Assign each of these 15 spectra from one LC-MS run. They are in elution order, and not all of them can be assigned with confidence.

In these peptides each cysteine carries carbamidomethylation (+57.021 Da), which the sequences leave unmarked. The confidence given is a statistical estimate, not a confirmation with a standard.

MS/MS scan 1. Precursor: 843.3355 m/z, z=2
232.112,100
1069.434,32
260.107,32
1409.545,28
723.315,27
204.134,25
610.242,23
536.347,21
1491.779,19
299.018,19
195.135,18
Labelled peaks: y2 +GK at 204.134; y5 +CMD at 610.242; y6 +I at 723.315; y10 at 1069.434; b2 +CV at 260.107; y13-NH3 at 1409.545; a2 at 232.112
Leading candidate: CVQNDGSSDICMDGK [probable, 90%]

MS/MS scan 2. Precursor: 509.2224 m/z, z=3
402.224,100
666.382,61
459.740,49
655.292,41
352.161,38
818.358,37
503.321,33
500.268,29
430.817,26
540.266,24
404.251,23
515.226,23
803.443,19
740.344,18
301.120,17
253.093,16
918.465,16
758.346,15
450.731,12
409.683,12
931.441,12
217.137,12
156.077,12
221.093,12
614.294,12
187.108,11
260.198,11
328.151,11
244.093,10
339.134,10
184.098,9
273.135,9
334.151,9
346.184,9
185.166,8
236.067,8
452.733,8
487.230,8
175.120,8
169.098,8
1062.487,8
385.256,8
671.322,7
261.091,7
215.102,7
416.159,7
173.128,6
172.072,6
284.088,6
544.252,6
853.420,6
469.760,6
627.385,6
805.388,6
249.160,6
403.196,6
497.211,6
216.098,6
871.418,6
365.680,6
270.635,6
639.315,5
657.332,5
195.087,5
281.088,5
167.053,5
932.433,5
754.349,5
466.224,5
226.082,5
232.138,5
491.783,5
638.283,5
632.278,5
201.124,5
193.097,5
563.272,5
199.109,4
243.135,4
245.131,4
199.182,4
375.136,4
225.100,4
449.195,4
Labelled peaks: y1 +R at 175.120; y2 +G at 232.138; y3 +N at 346.184; y5 +GH at 540.266; y5++ at 270.635; y6 +N[+0.9840] at 655.292; y6++ at 328.151; y7 +Y at 818.358; y7++ at 409.683; y8 +L at 931.441; y8++ at 466.224; y9 +M at 1062.487; b2 +YG at 221.093; a2 at 193.097
Leading candidate: YGNEMLYN[+0.9840]GHNGR [confident, 99%]

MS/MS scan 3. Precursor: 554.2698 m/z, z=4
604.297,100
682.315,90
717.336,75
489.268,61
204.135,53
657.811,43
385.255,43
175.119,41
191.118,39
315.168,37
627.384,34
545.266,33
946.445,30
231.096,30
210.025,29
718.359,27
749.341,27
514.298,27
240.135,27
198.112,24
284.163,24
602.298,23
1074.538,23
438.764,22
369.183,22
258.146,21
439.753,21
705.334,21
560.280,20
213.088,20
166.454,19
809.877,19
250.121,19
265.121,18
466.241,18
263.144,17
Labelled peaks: y2 +GK at 204.135; y5 +GVE at 489.268; y6 +N[+0.9840] at 604.297; y9 +NDL at 946.445; y10 +K at 1074.538; y11++ +E at 602.298; y13++ +TE at 717.336; b6 at 682.315; b13++ at 749.341; y3-H2O at 315.168; y12-H2O++ at 657.811; int. TE-H2O at 213.088; int. TE at 231.096; int. EK-H2O at 240.135; int. EK at 258.146; int. THNL at 466.241
Leading candidate: STHNLEVTEEKNDLN[+0.9840]GVEGK [probable, 90%]

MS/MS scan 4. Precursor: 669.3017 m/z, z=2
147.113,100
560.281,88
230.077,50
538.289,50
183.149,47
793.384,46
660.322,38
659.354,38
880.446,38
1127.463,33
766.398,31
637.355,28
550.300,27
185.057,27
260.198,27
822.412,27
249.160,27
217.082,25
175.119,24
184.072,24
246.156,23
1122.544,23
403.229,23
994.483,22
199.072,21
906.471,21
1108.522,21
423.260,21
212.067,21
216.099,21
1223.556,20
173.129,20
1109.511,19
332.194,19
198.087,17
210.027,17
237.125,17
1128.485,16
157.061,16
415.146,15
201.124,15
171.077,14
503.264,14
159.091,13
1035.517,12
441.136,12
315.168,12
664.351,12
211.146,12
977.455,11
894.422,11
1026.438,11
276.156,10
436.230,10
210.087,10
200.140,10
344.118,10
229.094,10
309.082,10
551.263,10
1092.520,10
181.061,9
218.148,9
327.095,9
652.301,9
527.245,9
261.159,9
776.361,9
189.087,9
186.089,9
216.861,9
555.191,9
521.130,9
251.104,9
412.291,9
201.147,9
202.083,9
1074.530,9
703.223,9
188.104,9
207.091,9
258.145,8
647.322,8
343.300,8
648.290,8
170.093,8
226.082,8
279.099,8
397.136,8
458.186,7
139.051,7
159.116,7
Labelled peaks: y1 +K at 147.113; y2 +I at 260.198; y3 +Y at 423.260; y4 +D at 538.289; y5 +V at 637.355; y6 +E at 766.398; y7 +N at 880.446; y8 +N at 994.483; y9 +N at 1108.522; y10 +N[+0.9840] at 1223.556; b2 +NN[+0.9840] at 230.077; b3 +N at 344.118; y8-NH3 at 977.455; b2-H2O at 212.067; b3-NH3 at 327.095; b4-NH3 at 441.136; a2 at 202.083; int. NEVD at 458.186
Leading candidate: NN[+0.9840]NNNEVDYIK [possible, 45%] or NNN[+0.9840]NNEVDYIK [possible, 40%] or N[+0.9840]NNNNEVDYIK [unlikely, 15%]

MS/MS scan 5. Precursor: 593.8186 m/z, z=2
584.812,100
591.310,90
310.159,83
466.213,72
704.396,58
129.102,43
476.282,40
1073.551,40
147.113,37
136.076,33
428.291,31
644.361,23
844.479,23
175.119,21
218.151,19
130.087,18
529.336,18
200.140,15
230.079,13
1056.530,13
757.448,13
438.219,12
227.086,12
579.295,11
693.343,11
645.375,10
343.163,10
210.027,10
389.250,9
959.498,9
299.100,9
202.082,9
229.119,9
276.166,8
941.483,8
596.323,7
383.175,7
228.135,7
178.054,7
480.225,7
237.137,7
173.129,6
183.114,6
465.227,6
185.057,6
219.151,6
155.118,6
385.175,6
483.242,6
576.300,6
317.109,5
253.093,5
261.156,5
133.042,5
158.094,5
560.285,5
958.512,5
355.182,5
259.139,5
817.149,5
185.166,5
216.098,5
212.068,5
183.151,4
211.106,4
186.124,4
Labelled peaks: y1 +K at 147.113; y2 +A at 218.151; y4 +PI at 428.291; y5 +T at 529.336; y6 +D at 644.361; y7 +L at 757.448; y8 +S at 844.479; y10 +NN[+0.9840] at 1073.551; b2 +IN at 228.135; b3 +N[+0.9840] at 343.163; y1-H2O at 129.102; y1-NH3 at 130.087; y10-NH3 at 1056.530; b2-NH3 at 211.106; a2 at 200.140; precursor-H2O++ at 584.812; int. NN[+0.9840]S-H2O at 299.100; int. NN[+0.9840]S at 317.109
Leading candidate: INN[+0.9840]SLDTPIAK [possible, 60%] or IN[+0.9840]NSLDTPIAK [possible, 40%]

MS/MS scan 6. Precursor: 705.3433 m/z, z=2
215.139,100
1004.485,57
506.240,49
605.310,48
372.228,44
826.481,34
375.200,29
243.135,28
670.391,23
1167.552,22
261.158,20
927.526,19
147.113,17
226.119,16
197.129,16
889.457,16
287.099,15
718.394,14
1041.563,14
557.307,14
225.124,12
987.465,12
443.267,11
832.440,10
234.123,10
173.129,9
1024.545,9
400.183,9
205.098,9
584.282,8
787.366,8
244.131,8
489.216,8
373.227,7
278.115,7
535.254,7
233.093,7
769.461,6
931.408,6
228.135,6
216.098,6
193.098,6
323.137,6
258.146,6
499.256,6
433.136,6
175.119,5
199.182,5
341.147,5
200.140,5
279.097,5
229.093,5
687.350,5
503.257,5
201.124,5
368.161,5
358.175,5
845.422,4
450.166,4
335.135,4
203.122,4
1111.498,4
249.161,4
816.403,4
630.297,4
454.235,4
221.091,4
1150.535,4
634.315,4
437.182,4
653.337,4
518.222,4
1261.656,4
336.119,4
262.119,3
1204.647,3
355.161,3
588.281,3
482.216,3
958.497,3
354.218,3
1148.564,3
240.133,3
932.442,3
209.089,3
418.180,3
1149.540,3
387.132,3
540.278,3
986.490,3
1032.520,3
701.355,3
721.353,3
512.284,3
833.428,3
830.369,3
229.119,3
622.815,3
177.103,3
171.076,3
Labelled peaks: y1 +K at 147.113; y2 +N at 261.158; y3 +N at 375.200; y4 +M at 506.240; y5 +V at 605.310; y6 +I at 718.394; y7 +N at 832.440; y8 +G at 889.457; y9 +N[+0.9840] at 1004.485; y10 +Y at 1167.552; y10++ at 584.282; b2 +EL at 243.135; b10 at 1149.540; y2-NH3 at 244.131; y3-NH3 at 358.175; y4-NH3 at 489.216; y5-NH3 at 588.281; y9-NH3 at 987.465; y10-NH3 at 1150.535; b2-H2O at 225.124; b7-H2O at 787.366; a2 at 215.139; int. NI-CO at 200.140; int. NI at 228.135; int. NN at 229.093; int. YN[+0.9840] at 279.097; int. N[+0.9840]GN at 287.099; int. YN[+0.9840]G at 336.119; int. N[+0.9840]GNI at 400.183; int. YN[+0.9840]GN at 450.166
Leading candidate: ELYN[+0.9840]GNIVMNNK [confident, 99%]

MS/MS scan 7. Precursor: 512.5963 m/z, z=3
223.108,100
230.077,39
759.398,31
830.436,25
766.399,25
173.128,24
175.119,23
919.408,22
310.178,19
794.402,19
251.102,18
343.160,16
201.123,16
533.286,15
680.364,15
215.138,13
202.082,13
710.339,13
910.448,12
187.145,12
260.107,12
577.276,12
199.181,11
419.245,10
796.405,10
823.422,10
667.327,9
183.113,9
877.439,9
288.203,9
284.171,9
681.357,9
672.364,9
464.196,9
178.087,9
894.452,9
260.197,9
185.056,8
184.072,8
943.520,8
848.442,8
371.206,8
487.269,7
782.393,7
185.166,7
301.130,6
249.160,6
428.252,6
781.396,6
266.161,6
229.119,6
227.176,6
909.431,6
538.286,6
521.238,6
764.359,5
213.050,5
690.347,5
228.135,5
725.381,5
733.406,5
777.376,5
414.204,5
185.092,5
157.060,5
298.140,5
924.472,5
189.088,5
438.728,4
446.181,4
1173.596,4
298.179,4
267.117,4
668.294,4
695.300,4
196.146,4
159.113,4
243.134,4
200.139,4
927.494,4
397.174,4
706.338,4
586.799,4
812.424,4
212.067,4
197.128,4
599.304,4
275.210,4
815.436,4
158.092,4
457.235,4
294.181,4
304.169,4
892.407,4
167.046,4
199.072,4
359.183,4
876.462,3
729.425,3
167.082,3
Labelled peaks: y2 +HK at 284.171; y3 +S at 371.206; y6 +STL at 672.364; y7 +S at 759.398; y8 +A at 830.436; y9 +L at 943.520; y11++ +N[+0.9840]N at 586.799; b2 +SY at 251.102; b6 at 706.338; b7 +A at 777.376; y2-H2O at 266.161; y8-H2O at 812.424; a2 at 223.108; int. LN[+0.9840]N at 343.160
Leading candidate: SYLN[+0.9840]NLASSTLSHK [likely, 65%] or SYLNN[+0.9840]LASSTLSHK [unlikely, 30%]

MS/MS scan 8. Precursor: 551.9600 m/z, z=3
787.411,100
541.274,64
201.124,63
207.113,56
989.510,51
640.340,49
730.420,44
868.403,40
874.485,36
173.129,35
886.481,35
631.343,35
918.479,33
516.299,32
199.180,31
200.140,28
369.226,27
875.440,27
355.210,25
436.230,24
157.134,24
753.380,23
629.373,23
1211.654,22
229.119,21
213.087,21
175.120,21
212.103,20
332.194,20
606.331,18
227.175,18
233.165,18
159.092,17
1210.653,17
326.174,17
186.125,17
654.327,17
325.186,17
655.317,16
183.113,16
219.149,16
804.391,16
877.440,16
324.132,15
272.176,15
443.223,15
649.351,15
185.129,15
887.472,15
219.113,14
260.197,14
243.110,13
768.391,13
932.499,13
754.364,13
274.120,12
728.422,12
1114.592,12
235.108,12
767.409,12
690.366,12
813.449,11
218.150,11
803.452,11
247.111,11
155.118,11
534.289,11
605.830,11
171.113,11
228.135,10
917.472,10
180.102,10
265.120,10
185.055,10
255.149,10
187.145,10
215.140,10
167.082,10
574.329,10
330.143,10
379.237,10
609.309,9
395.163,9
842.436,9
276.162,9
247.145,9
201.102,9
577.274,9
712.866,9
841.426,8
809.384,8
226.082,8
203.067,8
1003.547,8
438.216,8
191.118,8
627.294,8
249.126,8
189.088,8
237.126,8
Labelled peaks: y2 +AK at 218.150; y3 +H at 355.210; y5 +GE at 541.274; y6 +V at 640.340; y7 +F at 787.411; y8 +V at 886.481; y10 +N[+0.9840]L at 1114.592; y11 +P at 1211.654; y11++ at 606.331; b2 +LS at 201.124; b4 +NQ at 443.223; b7 +PN[+0.9840]L at 768.391; y2-H2O at 200.140; b2-H2O at 183.113; a2 at 173.129; int. GEH at 324.132; int. PN[+0.9840]L at 326.174; int. SNQ at 330.143
Leading candidate: LSNQPN[+0.9840]LVFVGEHAK [probable, 95%]

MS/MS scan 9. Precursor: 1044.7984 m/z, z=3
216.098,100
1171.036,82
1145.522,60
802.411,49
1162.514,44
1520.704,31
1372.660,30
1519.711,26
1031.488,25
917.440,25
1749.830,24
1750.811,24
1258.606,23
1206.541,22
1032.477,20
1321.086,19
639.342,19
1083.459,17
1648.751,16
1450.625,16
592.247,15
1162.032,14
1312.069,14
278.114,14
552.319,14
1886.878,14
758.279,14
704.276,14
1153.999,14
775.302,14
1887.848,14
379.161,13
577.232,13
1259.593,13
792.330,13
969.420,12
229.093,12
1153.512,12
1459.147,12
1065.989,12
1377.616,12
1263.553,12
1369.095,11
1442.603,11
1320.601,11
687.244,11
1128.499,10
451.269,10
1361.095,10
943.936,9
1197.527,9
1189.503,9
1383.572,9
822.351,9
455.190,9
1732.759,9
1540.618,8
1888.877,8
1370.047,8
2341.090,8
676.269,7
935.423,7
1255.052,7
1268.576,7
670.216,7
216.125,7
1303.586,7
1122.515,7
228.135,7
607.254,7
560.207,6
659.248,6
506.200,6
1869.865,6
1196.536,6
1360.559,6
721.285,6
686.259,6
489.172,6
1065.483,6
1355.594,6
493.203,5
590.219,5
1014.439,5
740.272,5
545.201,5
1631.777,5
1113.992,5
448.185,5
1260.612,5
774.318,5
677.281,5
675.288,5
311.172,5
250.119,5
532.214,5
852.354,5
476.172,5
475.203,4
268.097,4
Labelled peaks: y3 +YIR at 451.269; y4 +T at 552.319; y5 +S at 639.342; y6 +Y at 802.411; y7 +D at 917.440; y8 +N at 1031.488; y9 +N at 1145.522; y10 +L at 1258.606; y11 +N at 1372.660; y12 +F at 1519.711; y13 +E at 1648.751; y14 +T at 1749.830; y15 +H at 1886.878; y15++ at 943.936; y17++ +NE at 1065.483; y18++ +N at 1122.515; y19 +P at 2341.090; y19++ at 1171.036; y20++ +A at 1206.541; y21++ +N at 1263.553; y22++ +N at 1320.601; y23++ +N at 1377.616; y24++ +Y at 1459.147; b2 +SQ at 216.098; b3 +Y at 379.161; b4 +N at 493.203; b5 +N at 607.254; b6 +N at 721.285; b7 +A at 792.330; b12 at 1383.572; y5-H2O++ at 311.172; y8-NH3 at 1014.439; y9-NH3 at 1128.499; y14-NH3 at 1732.759; y15-NH3 at 1869.865; y15-NH3++ at 935.423; y18-NH3++ at 1113.992; y19-H2O++ at 1162.032; y19-NH3++ at 1162.514; y20-H2O++ at 1197.527; y21-NH3++ at 1255.052; y22-NH3++ at 1312.069; y23-NH3++ at 1369.095; y24-NH3++ at 1450.625; b4-H2O at 475.203; b4-NH3 at 476.172; b5-NH3 at 590.219; b6-NH3 at 704.276; b7-H2O at 774.318; b7-NH3 at 775.302; int. NL at 228.135; int. NN at 229.093; int. YN-CO at 250.119; int. YN at 278.114; int. PNNE at 455.190; int. YNNN at 506.200; int. PNNEH at 592.247; y17++ isotope at 1065.989; y12 isotope at 1520.704
Leading candidate: SQYNNNAPNNEHTEFNLNNDYSTYIR [confident, 99%]

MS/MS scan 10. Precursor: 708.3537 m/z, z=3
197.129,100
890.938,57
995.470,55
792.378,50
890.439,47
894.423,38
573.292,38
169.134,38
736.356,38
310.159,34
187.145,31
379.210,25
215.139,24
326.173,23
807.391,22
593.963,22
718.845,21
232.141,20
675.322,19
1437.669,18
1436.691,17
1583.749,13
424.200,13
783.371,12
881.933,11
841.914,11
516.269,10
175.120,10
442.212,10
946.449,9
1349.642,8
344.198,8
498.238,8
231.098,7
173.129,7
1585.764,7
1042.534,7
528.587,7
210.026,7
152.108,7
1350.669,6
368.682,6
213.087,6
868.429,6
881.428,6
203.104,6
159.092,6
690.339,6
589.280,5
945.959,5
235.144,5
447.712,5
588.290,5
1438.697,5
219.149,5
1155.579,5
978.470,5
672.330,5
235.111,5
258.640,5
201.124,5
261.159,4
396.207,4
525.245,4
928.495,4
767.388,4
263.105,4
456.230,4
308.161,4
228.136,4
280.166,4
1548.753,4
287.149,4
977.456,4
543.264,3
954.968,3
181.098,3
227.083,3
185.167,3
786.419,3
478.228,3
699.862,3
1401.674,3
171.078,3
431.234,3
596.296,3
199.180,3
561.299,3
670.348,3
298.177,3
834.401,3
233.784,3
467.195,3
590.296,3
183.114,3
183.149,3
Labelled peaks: y1 +R at 175.120; y2 +G at 232.141; y3 +F at 379.210; y4 +H at 516.269; y4++ at 258.640; y5 +G at 573.292; y5++ at 287.149; y6 +Y at 736.356; y6++ at 368.682; y7 +A at 807.391; y8 +S at 894.423; y8++ at 447.712; y9 +T at 995.470; y9++ at 498.238; y10 +K[+226.0776] at 1349.642; y10++ at 675.322; y11 +S at 1436.691; y11++ at 718.845; y12 +F at 1583.749; y12++ at 792.378; y13++ +V at 841.914; y14++ +P at 890.439; y14+++ at 593.963; y15++ +E at 954.968; b2 +LT at 215.139; b15++ at 946.449; y9-H2O at 977.456; y12-H2O++ at 783.371; y14-H2O++ at 881.428; y14-NH3++ at 881.933; y15-H2O++ at 945.959; b2-H2O at 197.129; b3-H2O at 326.173; a2 at 187.145; int. TE-CO at 203.104; int. TE-H2O at 213.087; int. TE at 231.098; int. FS at 235.111; int. PVF at 344.198; int. SK[+226.0776]-H2O at 424.200; int. SK[+226.0776] at 442.212; int. K[+226.0776]T at 456.230; int. SK[+226.0776]T at 543.264; int. FSK[+226.0776] at 589.280; y14++ isotope at 890.938
Leading candidate: LTEPVFSK[+226.0776]TSAYGHFGR [probable, 90%]

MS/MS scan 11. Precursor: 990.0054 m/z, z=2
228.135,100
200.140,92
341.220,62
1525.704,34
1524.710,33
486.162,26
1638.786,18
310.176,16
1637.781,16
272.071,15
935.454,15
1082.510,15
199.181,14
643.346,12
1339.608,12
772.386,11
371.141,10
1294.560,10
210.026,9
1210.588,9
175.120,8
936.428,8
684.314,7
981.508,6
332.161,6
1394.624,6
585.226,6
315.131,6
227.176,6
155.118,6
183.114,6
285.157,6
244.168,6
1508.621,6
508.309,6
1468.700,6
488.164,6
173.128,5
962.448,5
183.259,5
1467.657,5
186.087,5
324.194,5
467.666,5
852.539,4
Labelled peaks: y2 +YK at 310.176; y5 +SFV at 643.346; y6 +E at 772.386; y7 +Y at 935.454; y8 +F at 1082.510; y9 +Q at 1210.588; y10 +E at 1339.608; y11 +Q at 1467.657; y12 +G at 1524.710; y13 +I at 1637.781; b2 +NI at 228.135; b3 +I at 341.220; b3-NH3 at 324.194; a2 at 200.140; int. GQ at 186.087; int. II-CO at 199.181; int. II at 227.176; int. GQE at 315.131; y12 isotope at 1525.704; y13 isotope at 1638.786
Leading candidate: NIIIGQEQFYESFVYK selected as M+1 [confident, 99%]

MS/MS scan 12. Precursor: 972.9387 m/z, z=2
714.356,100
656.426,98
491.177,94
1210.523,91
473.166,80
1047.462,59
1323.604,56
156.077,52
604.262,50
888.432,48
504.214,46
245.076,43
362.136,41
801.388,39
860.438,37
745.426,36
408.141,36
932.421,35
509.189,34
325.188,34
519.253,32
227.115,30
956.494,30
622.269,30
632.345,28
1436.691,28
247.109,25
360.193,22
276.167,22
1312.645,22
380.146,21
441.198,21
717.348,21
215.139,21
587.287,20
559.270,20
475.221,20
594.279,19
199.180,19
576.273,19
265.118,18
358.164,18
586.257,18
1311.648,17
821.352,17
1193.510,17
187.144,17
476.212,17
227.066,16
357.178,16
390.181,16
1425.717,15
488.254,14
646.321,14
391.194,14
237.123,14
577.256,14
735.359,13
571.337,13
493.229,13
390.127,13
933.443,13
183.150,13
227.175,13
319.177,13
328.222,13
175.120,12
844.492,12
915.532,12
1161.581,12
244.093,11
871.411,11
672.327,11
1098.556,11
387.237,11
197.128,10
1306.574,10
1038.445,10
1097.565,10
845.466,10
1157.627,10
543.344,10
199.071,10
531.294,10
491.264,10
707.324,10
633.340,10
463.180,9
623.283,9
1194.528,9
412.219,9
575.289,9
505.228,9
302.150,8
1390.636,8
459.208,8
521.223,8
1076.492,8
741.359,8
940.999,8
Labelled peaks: y1 +H at 156.077; y2 +A at 227.115; y3 +Y at 390.181; y4 +N at 504.214; y6 +PI at 714.356; y7 +S at 801.388; y8 +M at 932.421; y9 +D at 1047.462; y10 +Y at 1210.523; y11 +L at 1323.604; y12 +L at 1436.691; b2 +ED at 245.076; b3 +Y at 408.141; b4 +T at 509.189; b5 +L at 622.269; b6 +L at 735.359; y10-NH3 at 1193.510; y11-NH3 at 1306.574; b2-H2O at 227.066; b3-H2O at 390.127; b4-H2O at 491.177; b5-H2O at 604.262; b6-H2O at 717.348; a3 at 380.146; a5 at 594.279; int. TL-CO at 187.144; int. TL-H2O at 197.128; int. LL-CO at 199.180; int. TL at 215.139; int. LL at 227.175; int. YT-CO at 237.123; int. YT-H2O at 247.109; int. YT at 265.118; int. PIN at 325.188; int. TLL at 328.222; int. SPIN at 412.219; int. PINY at 488.254; int. DYTL at 493.229
Leading candidate: EDYTLLYDMSPINYAH [confident, 99%]

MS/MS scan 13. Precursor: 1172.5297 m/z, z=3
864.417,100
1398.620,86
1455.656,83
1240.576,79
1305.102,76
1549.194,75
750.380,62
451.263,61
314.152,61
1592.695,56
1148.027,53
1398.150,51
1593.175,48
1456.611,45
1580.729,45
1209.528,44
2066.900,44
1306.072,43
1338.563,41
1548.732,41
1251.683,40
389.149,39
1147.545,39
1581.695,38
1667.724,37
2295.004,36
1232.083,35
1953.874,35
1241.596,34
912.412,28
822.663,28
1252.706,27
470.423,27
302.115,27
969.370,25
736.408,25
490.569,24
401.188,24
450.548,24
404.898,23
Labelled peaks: y3 +YLR at 451.263; y6 +PSD at 750.380; y7 +N at 864.417; y10 +ETD at 1209.528; y11 +E at 1338.563; y13 +NK at 1580.729; y17 at 2066.900; y19++ +NI at 1147.545; y21++ +SV at 1240.576; y22++ +E at 1305.102; y23++ +W at 1398.150; y24++ +D at 1455.656; y21-NH3++ at 1232.083; b3-H2O at 314.152; b4-H2O at 401.188; int. WD at 302.115; int. SWD at 389.149
Leading candidate: MTVSWDWESVNIDEEINKEETDNPSDYLR selected as M+1 [probable, 90%]

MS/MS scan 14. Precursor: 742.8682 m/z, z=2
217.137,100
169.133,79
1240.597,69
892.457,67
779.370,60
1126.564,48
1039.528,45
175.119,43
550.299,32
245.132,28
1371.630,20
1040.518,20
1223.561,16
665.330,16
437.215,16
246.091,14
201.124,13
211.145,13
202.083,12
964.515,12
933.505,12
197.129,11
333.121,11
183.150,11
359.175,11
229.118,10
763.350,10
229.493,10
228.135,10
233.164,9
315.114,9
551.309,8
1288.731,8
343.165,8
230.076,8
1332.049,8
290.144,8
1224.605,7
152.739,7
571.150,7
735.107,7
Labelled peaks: y1 +R at 175.119; y2 +D at 290.144; y3 +F at 437.215; y4 +I at 550.299; y5 +D at 665.330; y6 +N at 779.370; y7 +I at 892.457; y8 +F at 1039.528; y9 +S at 1126.564; y10 +N at 1240.597; y11 +M at 1371.630; b2 +IM at 245.132; b3 +N at 359.175; y10-NH3 at 1223.561; a2 at 217.137; int. DI-CO at 201.124; int. NS at 202.083; int. IN at 228.135; int. DI at 229.118; int. ND at 230.076; int. MN at 246.091; int. MNS-H2O at 315.114; int. MNS at 333.121
Leading candidate: IMNSFINDIFDR [confident, 99%]

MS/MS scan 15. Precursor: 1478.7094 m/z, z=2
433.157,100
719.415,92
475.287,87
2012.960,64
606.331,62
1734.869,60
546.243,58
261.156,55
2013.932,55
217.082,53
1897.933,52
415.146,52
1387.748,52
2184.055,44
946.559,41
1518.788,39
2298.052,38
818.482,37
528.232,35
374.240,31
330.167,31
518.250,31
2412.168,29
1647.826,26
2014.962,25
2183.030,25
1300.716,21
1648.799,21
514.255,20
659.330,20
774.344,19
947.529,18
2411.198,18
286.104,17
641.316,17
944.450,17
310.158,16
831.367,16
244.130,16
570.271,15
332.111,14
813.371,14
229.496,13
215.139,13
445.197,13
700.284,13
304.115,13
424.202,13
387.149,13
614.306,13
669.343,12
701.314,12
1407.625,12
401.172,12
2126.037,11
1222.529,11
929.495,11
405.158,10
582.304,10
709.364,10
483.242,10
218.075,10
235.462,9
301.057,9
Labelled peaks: y2 +NK at 261.156; y3 +L at 374.240; y4 +T at 475.287; y5 +M at 606.331; y6 +L at 719.415; y7 +V at 818.482; y9 +K[+226.0776]Q at 1300.716; y10 +S at 1387.748; y11 +M at 1518.788; y12 +E at 1647.826; y13 +S at 1734.869; y14 +Y at 1897.933; y15 +D at 2012.960; y16 +L at 2126.037; y17 +G at 2183.030; y18 +D at 2298.052; y19 +L at 2411.198; b2 +TD at 217.082; b3 +S at 304.115; b4 +E at 433.157; b5 +I at 546.243; b6 +L at 659.330; b7 +D at 774.344; b8 +G at 831.367; b9 +L at 944.450; b11 +DY at 1222.529; y2-NH3 at 244.130; b3-H2O at 286.104; b4-H2O at 415.146; b5-H2O at 528.232; b6-H2O at 641.316; b8-H2O at 813.371; a5 at 518.250; int. TL at 215.139; int. SEI at 330.167; int. DSE at 332.111; int. DSEI at 445.197; int. K[+226.0776]Q at 483.242; int. SK[+226.0776]Q at 570.271; int. K[+226.0776]QV at 582.304; int. SK[+226.0776]QV at 669.343; int. MSK[+226.0776]Q at 701.314
Leading candidate: TDSEILDGLDYSEMSK[+226.0776]QVLMTLNK [probable, 90%]

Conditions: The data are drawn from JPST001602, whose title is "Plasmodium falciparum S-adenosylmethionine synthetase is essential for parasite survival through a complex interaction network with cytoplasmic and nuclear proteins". Biotin labelling (50 µM); streptavidin bead enrichment; SP3 tryptic digestion; nanoLC on HSS-T3 C18 with a 40-min gradient; Orbitrap Exploris 480 positive-mode DDA Top10; label-free quantification in MaxQuant; three technical replicates. Digestion protease: trypsin. Tandem mass spectra were obtained by HCD.